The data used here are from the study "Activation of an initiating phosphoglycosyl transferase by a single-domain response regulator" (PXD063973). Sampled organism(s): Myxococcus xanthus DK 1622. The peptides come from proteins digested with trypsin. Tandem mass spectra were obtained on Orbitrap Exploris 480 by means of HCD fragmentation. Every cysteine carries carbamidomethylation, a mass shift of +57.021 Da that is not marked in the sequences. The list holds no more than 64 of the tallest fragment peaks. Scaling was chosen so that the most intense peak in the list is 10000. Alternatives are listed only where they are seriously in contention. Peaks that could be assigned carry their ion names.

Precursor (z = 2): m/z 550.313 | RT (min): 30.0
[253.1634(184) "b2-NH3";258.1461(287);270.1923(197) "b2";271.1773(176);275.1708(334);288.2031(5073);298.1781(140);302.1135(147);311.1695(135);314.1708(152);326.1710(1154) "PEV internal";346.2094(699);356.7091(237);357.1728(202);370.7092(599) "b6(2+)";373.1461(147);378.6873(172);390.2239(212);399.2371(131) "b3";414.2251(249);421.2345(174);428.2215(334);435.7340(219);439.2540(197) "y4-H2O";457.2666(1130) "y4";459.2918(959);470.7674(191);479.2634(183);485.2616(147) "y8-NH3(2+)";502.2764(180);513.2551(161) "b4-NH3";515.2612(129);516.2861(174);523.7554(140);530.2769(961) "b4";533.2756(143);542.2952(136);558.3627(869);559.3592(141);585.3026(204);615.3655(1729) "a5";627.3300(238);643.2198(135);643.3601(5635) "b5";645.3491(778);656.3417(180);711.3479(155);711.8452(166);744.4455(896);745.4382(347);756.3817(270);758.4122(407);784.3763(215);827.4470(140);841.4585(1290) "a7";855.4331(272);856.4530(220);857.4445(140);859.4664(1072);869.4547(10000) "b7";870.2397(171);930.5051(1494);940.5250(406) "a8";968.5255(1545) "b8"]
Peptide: LREMIPEVL
Est. probability: 0.99
Other contenders: nothing close
Formula: C49H86N12O14S; Calculated mass: 1098.6107 Da; Share of listed intensity explained: 56%; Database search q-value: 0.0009; Organism: Myxococcus xanthus; Observed mass: 1098.611 Da; Specificity: one end was not made by the enzyme; Order taken from the database: L1-R2